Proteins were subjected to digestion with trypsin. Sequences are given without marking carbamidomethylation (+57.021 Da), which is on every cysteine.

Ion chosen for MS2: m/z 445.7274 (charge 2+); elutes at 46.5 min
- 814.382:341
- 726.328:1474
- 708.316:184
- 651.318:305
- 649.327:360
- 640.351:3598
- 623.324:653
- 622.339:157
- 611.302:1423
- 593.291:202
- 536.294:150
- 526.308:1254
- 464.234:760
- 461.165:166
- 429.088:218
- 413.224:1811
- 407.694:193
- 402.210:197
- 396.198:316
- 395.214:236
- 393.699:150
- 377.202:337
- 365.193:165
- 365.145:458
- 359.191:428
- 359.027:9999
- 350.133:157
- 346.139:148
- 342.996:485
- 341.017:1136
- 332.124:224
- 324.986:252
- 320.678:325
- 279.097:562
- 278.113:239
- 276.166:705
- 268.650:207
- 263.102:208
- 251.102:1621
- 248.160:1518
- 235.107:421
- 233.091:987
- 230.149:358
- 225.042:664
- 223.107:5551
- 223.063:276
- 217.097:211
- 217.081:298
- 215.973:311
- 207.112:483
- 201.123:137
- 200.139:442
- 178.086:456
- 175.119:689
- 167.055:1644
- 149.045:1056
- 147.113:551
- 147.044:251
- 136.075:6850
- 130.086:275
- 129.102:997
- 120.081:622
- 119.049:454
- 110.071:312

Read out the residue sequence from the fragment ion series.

The 2+ precursor at m/z 445.7274 corresponds to a neutral mass of 889.440 Da.

With water plus a proton (19.018) as the starting point, the y ladder from the C-terminus reads:
y1 175.119: +156.101 = R
y2 276.166: +101.047 = T
y3 413.224: +137.058 = H
y4 526.308: +113.084 = L/I
y5 640.351: +114.043 = N
Delta mass, final y ion to intact peptide (MH+): 250.10 = possibly S + Y (order not shown)

The b series goes from the N-terminus, and its starting value is a proton (1.007):
b2 251.102: +250.095 = possibly S + Y (order not shown)
b3 365.145: +114.043 = N

The steps fix [gap 250.095]NLHTR, where a mass stands for residues that they leave open. Leu and Ile weigh the same, so both are written L.

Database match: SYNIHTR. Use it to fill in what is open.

250.095: SY, 250.095 by calculation
Whole peptide: calculated 889.441 Da, measured 889.440.

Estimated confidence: 99%
Annotation: 136.08 = immonium Y | 223.11 = a2 | 640.35 = y5 | 413.22 = y3 | 251.10 = b2 | 526.31 = y4 | 233.09 = b2-H2O | 276.17 = y2 | 175.12 = y1 | 623.32 = y5-NH3 | 365.15 = b3 | 320.68 = y5(2+) | 396.20 = y3-NH3 | 110.07 = immonium H | 278.11 = int. YN | 395.21 = y3-H2O | 402.21 = y6(2+) | 365.19 = int. NIH | 622.34 = y5-H2O | 393.70 = y6-NH3(2+)